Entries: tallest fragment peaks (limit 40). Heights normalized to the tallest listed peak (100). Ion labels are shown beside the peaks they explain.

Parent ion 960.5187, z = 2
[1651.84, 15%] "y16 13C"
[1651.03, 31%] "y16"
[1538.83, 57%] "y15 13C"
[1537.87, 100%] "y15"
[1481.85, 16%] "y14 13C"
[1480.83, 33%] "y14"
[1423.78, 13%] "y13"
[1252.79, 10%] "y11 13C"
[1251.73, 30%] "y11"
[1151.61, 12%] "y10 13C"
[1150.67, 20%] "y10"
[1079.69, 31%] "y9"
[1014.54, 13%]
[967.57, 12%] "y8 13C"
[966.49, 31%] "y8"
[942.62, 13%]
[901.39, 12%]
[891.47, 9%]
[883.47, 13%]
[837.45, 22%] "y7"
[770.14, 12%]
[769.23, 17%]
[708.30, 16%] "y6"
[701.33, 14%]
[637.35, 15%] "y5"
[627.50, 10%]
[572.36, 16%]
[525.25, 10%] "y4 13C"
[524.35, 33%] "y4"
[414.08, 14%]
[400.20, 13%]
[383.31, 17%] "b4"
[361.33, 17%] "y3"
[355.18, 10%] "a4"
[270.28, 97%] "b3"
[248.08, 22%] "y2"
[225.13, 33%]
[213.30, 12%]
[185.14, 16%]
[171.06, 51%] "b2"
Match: VAVIGGGDTALEEALYLTK (confident)
Modifications: none; Elemental formula: C86H142N20O29; Precursor mass error: -1.2 ppm; Backbone bonds with an ion: 15 of 18; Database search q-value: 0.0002; Observed mass: 1919.023 Da; Order not fixed by the main ion series: V1-A2, G7-D8, T18-K19

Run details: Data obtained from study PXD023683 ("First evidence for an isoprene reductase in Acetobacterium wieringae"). Sample conditions: organism: enrichment culture (Acetobacterium wieringae and Comamonas sp.); material: cells; medium: H2/bicarbonate minimal medium; treatment: no isoprene; time: 10 days. Proteolytic enzyme: trypsin. Note that the data were acquired on Orbitrap Fusion Lumos with HCD fragmentation. MS2 resolution: low (0.5 m/z tolerance).